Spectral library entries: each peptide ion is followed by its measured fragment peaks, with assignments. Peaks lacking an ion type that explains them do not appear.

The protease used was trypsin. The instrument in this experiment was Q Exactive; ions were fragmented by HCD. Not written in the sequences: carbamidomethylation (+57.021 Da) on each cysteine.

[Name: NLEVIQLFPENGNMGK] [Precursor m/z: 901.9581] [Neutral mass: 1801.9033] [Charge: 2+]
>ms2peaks
(1447.739 7) = y13 M+1
(1446.742 7) = y13
(1347.676 23) = y12
(1234.590 17) = y11
(1217.568 19) = y11-NH3
(1216.581 4) = y11-H2O
(1106.531 24) = y10
(1089.500 3) = y10-NH3
(993.447 57) = y9
(976.424 9) = y9-NH3
(846.378 100) = y8
(829.351 14) = y8-NH3
(828.360 4) = y8-H2O
(810.480 9) = b7
(749.318 4) = y7
(697.391 8) = b6
(680.364 5) = b6-NH3
(643.247 6) = int PENGNM
(620.285 12) = y6
(569.332 11) = b5
(541.336 3) = a5
(512.210 3) = int PENGN
(506.239 8) = y5
(470.263 5) = int EVIQ
(456.246 45) = b4
(449.218 4) = y4
(439.218 5) = b4-NH3
(438.232 3) = b4-H2O
(357.177 67) = b3
(355.234 4) = int IQL
(342.204 5) = int LEV
(341.220 6) = int VIQ
(341.146 3) = int PEN
(340.148 5) = b3-NH3
(339.166 3) = b3-H2O
(335.174 4) = y3
(243.134 4) = int LE
(242.150 9) = int IQ
(228.135 77) = b2
(211.108 6) = b2-NH3
(204.135 6) = y2
(200.140 28) = a2
(147.113 3) = y1
(129.103 3) = y1-H2O
(120.081 8) = F immonium
(102.055 6) = E immonium
$$$$
Chance of being right: 0.99

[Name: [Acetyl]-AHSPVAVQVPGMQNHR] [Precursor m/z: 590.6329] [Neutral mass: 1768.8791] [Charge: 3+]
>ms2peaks
(1066.523 5) = y9
(938.463 11) = y8
(931.500 4) = b9
(839.395 100) = y7
(832.433 25) = b8
(822.371 8) = y7-NH3
(742.340 16) = y6
(704.373 24) = b7
(686.358 3) = b7-H2O
(685.321 4) = y5
(605.305 46) = b6
(587.291 5) = b6-H2O
(554.279 4) = y4
(534.268 13) = b5
(495.293 4) = int PVAVQ
(420.201 41) = y7++
(411.690 4) = y7-NH3++
(371.674 3) = y6++
(352.690 7) = b7++
(338.146 21) = b3
(303.155 4) = b6++
(251.115 7) = b2
(228.135 8) = int VQ
(200.140 6) = int VQ-CO
(185.092 3) = int SP
(175.119 9) = y1
(155.082 5) = int PG
(110.072 20) = H immonium
(101.071 16) = Q immonium
$$$$
Chance of being right: 0.99

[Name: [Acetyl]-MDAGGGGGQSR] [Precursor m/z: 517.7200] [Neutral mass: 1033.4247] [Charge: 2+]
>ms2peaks
(861.370 21) = y10
(746.361 31) = y9
(675.316 100) = y8
(618.299 37) = y7
(561.275 23) = y6
(360.124 13) = b3
(289.086 52) = b2
(175.119 11) = y1
(174.059 40) = b1
(146.064 19) = a1
(104.053 11) = M immonium
$$$$
Chance of being right: 0.99

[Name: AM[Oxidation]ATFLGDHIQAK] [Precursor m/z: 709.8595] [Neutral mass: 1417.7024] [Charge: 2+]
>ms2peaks
(1200.635 81) = y11
(1129.599 60) = y10
(1028.556 59) = y9
(881.490 68) = y8
(768.403 72) = y7
(700.855 43) = p-H2O++
(677.857 37) = p-CH4SO++
(596.353 33) = y5
(373.158 11) = b4-H2O
(346.211 15) = y3
(290.118 51) = b3
(242.152 15) = int IQ
(226.120 12) = b3-CH4SO
(219.080 100) = b2
(218.150 20) = y2
(173.093 10) = int AT
(155.082 43) = b2-CH4SO
(147.113 67) = y1
(130.087 15) = y1-NH3
(129.103 42) = y1-H2O
(120.081 16) = F immonium
(110.072 74) = H immonium
(101.071 13) = Q immonium
$$$$
Chance of being right: 0.99

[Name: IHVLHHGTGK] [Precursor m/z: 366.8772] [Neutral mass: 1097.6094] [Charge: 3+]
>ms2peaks
(493.272 4) = y9++
(424.741 5) = y8++
(375.207 5) = y7++
(362.204 8) = y4
(350.220 7) = b3
(329.183 18) = y9+++
(251.150 43) = b2
(250.135 12) = y5++
(223.156 19) = a2
(204.134 11) = y2
(186.124 5) = y2-H2O
(147.113 27) = y1
(130.087 21) = y1-NH3
(129.103 33) = y1-H2O
(110.072 100) = H immonium
$$$$
Chance of being right: 0.99